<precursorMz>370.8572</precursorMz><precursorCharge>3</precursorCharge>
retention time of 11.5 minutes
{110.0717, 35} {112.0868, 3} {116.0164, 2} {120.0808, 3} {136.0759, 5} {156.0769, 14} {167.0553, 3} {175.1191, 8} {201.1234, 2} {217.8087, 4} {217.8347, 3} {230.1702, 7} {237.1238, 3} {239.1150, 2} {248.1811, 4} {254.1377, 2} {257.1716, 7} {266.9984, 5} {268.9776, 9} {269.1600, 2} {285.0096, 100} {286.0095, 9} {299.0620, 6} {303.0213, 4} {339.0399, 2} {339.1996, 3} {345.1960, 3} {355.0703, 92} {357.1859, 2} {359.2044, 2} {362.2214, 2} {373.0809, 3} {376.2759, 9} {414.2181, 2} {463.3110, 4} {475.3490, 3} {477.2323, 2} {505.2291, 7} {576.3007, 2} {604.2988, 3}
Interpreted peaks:
* 156.08 = y(1) +H
* 269.16 = y(2) +L
* 254.14 = y(4)++ +HT
* 345.20 = b(1) +[TMT6plex]-D
* 505.23 = b(2) +C[Carbamidomethyl]
* 604.30 = b(3) +V
* 477.23 = a(2)
* 576.30 = a(3)
* 110.07 = H immonium
* 230.17 = whole tag
Likeliest peptide: [TMT6plex]-DC[Carbamidomethyl]VHTLH
Certainty: toss-up
Other possibilities: none close
Measured neutral mass: 1109.550 Da

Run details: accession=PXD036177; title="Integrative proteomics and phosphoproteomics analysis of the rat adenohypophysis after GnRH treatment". The specimen is from Rattus norvegicus. Experimental condition: material: adenohypophysis; multiplexed conditions: negative control and GnRH (gonadorelin) treated. Proteins were cut into peptides with trypsin. Fragment spectra were generated by HCD and measured on Q Exactive HF.